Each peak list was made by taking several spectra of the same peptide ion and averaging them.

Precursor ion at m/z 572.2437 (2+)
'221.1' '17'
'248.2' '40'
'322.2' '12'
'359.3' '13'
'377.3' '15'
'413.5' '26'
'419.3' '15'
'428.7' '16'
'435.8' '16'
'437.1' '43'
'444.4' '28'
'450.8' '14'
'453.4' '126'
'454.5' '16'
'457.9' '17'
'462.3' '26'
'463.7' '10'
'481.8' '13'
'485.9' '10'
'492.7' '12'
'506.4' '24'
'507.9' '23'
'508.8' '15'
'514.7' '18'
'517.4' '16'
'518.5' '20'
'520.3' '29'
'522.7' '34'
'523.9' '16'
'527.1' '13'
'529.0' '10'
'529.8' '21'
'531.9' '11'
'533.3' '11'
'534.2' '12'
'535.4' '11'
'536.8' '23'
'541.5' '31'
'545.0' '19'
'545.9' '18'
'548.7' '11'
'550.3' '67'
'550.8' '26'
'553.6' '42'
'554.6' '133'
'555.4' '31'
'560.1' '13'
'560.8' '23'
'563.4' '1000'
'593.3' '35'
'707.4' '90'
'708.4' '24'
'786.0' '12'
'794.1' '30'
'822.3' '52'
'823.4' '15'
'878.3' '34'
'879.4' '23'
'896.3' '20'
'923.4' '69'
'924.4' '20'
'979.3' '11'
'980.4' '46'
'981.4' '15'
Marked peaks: 248.2 (y2) | 437.1 (b4) | 453.4 (y8-H2O++) | 462.3 (y8++) | 506.4 (y4) | 563.4 (parent-H2O++) | 593.3 (y5) | 707.4 (y6) | 708.4 (y6 iso1) | 822.3 (y7) | 823.4 (y7 iso1) | 878.3 (b8-H2O) | 896.3 (b8) | 923.4 (y8) | 924.4 (y8 iso1)
Assignment: YGTDNSEETK 0.99
Elemental formula: C46H70N12O22
Explained intensity: 60%
Cleavages seen: 6 of 9
Stretches of unproven order: Y1-G2, T9-K10

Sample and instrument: The sample is from Rattus norvegicus. How were the ions fragmented? By CID. Low-resolution MS/MS; allow 0.5 m/z on fragment masses.